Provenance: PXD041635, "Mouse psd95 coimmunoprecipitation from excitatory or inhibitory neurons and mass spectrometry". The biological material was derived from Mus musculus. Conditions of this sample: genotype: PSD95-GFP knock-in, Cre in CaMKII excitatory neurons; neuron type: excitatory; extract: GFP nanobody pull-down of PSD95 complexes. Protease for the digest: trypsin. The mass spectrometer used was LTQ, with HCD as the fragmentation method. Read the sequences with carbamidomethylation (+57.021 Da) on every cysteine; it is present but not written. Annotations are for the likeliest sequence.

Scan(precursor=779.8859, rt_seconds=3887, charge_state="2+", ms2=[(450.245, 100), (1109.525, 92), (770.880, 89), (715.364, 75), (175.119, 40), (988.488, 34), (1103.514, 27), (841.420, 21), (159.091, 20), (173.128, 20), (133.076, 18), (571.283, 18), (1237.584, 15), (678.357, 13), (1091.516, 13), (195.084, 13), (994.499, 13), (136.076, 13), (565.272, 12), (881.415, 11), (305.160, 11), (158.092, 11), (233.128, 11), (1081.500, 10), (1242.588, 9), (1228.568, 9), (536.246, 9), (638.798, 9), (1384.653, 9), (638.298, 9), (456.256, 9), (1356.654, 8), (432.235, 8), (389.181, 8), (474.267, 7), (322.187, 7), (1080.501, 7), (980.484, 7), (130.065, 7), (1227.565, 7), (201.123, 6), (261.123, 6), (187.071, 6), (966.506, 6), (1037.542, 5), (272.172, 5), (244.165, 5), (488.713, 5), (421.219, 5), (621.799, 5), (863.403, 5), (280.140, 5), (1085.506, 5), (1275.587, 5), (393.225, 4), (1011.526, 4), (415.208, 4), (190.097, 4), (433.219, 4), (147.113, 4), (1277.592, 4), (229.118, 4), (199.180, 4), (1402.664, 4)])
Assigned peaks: [(175.119, "y_1 +R"), (322.187, "y_2 +F"), (450.245, "y_3 +Q"), (565.272, "y_4 +D"), (678.357, "y_5 +L"), (841.420, "y_6 +Y"), (988.488, "y_7 +F"), (1103.514, "y_8 +D"), (715.364, "y_11 2+ +GLR"), (187.071, "b_2 +EG"), (456.256, "b_4 +LR"), (571.283, "b_5 +D"), (881.415, "b_7 +FY"), (994.499, "b_8 +L"), (1109.525, "b_9 +D"), (1237.584, "b_10 +Q"), (1384.653, "b_11 +F"), (158.092, "y_1-NH3"), (305.160, "y_2-NH3"), (432.235, "y_3-H2O"), (433.219, "y_3-NH3"), (1085.506, "y_8-H2O"), (1242.588, "y_9-NH3"), (621.799, "y_9-NH3 2+"), (863.403, "b_7-H2O"), (1091.516, "b_9-H2O"), (966.506, "a_8"), (1356.654, "a_11"), (770.880, "precursor-H2O 2+"), (201.123, "int(LD-CO)"), (229.118, "int(LD)"), (136.076, "immonium Y")]
Candidate sequences:
1) EGLRDFYLDQFR: firm, 99%
Mods: none
Calculated mass: 1557.7576 Da
Intensity explained: 74%
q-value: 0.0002
Protein match: Glutamate receptor ionotropic, NMDA 2B (Grin2b, Q01097)
Taxon: Mus musculus
Measured neutral mass: 1557.757 Da